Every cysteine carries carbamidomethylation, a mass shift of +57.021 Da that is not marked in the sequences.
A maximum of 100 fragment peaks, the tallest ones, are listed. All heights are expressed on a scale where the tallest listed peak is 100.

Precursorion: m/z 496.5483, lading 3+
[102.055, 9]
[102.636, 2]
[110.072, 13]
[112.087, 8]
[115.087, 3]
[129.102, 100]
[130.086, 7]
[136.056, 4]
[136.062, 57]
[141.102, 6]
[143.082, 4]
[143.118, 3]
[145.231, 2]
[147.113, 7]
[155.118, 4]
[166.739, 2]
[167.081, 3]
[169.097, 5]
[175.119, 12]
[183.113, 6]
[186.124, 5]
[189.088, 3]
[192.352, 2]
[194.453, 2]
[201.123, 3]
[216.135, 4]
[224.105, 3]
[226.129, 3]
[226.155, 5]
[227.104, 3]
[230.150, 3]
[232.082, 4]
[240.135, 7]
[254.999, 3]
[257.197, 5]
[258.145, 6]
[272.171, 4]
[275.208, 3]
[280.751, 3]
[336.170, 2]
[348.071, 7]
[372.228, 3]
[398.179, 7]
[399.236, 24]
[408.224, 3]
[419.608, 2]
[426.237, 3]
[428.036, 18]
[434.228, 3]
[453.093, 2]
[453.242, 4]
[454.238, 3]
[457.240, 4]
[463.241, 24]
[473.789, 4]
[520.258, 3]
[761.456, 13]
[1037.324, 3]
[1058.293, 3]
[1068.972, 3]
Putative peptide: unassigned

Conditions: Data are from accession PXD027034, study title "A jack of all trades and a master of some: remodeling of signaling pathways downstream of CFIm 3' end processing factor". Species of origin: Homo sapiens. The sample: material: cultured cells (cell line). Instrument: Q Exactive HF.